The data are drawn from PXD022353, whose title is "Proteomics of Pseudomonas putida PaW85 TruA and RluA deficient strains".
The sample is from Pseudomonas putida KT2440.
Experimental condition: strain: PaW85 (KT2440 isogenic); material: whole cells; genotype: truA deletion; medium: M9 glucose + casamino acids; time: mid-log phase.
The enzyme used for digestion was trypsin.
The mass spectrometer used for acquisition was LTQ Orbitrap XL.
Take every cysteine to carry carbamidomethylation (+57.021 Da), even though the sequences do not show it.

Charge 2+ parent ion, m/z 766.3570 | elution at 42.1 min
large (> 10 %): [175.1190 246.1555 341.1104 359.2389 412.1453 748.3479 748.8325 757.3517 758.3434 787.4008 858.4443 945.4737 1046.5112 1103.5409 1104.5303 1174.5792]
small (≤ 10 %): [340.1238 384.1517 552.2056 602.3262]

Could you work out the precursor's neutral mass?
1530.699 Da [(m/z − 1.00728) × 2].

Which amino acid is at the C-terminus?
It is arginine (R).

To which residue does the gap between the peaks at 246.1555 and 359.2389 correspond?
A residue mass of 113.0841, that of leucine or isoleucine (L/I), matches the observed gap of 113.0834.

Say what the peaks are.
{"175.1190": "y1", "246.1555": "y2", "359.2389": "y3", "602.3262": "y5", "787.4008": "y7", "858.4443": "y8", "945.4737": "y9", "1046.5112": "y10", "1103.5409": "y11", "1174.5792": "y12", "340.1238": "b3-H2O", "341.1104": "b3-NH3", "412.1453": "b4-NH3", "757.3517": "precursor-H2O++"}

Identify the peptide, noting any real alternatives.
QNDAGTSAGQQDIAR (secure)

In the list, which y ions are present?
y1, y2, y3, y5, y7, y8, y9, y10, y11 and y12.